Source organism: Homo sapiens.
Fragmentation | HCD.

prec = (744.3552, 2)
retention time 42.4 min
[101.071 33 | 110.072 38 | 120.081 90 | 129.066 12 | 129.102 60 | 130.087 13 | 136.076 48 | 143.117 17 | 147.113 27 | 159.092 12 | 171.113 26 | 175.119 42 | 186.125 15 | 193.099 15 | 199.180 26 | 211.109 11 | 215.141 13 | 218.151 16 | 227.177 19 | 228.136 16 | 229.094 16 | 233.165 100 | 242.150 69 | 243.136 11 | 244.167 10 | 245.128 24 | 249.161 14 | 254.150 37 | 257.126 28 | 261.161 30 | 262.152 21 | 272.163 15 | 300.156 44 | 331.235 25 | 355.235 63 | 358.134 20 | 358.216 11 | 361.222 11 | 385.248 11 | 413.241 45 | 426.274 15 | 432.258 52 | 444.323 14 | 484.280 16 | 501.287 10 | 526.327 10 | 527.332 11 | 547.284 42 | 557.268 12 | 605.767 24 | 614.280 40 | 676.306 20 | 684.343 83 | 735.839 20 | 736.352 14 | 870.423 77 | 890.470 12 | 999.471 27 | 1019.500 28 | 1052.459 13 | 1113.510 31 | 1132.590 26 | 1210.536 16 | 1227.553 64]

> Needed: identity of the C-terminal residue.
Arginine, R.

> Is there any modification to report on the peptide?
Negative.

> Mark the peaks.
175.119 = y1 | 262.152 = y2 | 361.222 = y3 | 432.258 = y4 | 547.284 = y5 | 684.343 = y6 | 870.423 = y7 | 999.471 = y8 | 1113.510 = y9 | 1227.553 = y10 | 614.280 = y10++ | 261.161 = b2 | 245.128 = y2-NH3 | 1210.536 = y10-NH3 | 605.767 = y10-NH3++ | 233.165 = a2 | 735.839 = precursor-NH3++ | 143.117 = internal-AV-CO | 171.113 = internal-AV | 228.136 = internal-IN | 229.094 = internal-NN | 358.134 = internal-NNE | 110.072 = H immonium | 120.081 = F immonium | 159.092 = W immonium

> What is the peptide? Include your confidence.
FINNEWHDAVSR (prob. 99%)

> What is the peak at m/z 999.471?
What appears at m/z 999.471 is y8, namely the last 8 residues (EWHDAVSR), charge 1+.

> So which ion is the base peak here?
You are looking at a2 at m/z 233.165, which corresponds to the first 2 residues (FI), charge 1+, minus CO.

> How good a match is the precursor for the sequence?
The theoretical value, m/z 744.3549, yields a relative error of +0.4 ppm.